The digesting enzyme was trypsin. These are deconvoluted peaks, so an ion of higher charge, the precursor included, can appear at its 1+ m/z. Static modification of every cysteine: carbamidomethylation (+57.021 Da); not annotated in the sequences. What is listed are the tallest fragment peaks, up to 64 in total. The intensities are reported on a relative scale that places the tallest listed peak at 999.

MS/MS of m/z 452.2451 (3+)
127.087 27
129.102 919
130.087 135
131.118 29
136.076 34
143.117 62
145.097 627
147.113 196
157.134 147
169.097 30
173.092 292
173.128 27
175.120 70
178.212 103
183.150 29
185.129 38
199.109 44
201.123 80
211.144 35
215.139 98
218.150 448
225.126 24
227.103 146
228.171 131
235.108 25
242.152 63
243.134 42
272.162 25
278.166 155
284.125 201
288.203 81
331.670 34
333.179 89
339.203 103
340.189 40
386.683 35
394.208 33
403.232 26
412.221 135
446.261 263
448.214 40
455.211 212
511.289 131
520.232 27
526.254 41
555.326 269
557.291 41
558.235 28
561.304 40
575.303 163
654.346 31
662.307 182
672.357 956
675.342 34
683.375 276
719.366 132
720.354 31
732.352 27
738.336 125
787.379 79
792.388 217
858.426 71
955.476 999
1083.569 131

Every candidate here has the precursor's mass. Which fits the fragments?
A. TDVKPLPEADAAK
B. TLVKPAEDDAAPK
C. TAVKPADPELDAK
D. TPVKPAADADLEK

It is C, TAVKPADPELDAK.

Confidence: 0.99
Ions assigned: y1 = 147.113, y2 = 218.150, y3 = 333.179, y4 = 446.261, y5 = 575.303, y6 = 672.357, y7 = 787.379, y8 = 858.426, y9 = 955.476, y10 = 1083.569, b2 = 173.092, b3 = 272.162, b7 = 683.375, y1-18 = 129.102, y1-17 = 130.087, y2-17 = 201.123, y5-18 = 557.291, y6-18 = 654.346, a2 = 145.097, internal PA = 169.097, internal PE-28 = 199.109, internal EL-28 = 215.139, internal EL-18 = 225.126, internal PE = 227.103, internal VK = 228.171, internal EL = 243.134, internal PAD = 284.125, internal PEL = 340.189, internal KPAD = 412.221, internal DPEL = 455.211, internal PELDA = 526.254